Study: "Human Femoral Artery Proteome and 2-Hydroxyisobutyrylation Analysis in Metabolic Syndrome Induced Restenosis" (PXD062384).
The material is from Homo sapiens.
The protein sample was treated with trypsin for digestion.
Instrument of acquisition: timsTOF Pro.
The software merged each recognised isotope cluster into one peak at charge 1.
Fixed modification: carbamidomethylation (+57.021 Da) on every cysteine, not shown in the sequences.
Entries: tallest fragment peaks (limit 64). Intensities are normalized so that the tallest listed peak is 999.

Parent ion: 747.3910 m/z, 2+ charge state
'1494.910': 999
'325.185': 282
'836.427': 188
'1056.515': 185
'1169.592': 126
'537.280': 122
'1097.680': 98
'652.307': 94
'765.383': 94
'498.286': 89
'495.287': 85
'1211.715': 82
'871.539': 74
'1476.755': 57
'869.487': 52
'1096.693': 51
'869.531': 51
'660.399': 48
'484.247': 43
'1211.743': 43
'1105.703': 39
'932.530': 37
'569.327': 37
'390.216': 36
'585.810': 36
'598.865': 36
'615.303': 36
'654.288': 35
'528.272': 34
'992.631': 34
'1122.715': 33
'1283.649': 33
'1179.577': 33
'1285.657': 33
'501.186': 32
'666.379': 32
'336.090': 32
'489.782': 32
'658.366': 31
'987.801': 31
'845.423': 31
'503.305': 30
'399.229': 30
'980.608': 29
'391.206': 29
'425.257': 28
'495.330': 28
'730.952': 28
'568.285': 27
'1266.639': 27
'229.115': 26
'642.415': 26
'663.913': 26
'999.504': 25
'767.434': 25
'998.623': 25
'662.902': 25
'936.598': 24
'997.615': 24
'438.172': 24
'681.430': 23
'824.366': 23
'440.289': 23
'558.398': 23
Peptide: (+26.02)-ALNLGYALDYAQR
Confidence: 90%
Modified residues: an acetaldehyde adduct on the N-terminus | Theoretical neutral mass: 1492.7674 Da | Cleavages seen: 8 of 12 | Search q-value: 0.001 | Protein: Collagen alpha-3(VI) chain (COL6A3, P12111)
Peak assignments:
325.185,b(3)
495.287,b(5)
537.280,y(4)
652.307,y(5)
658.366,b(6)
765.383,y(6)
836.427,y(7)
999.504,y(8)
1056.515,y(9)
1169.592,y(10)
1283.649,y(11)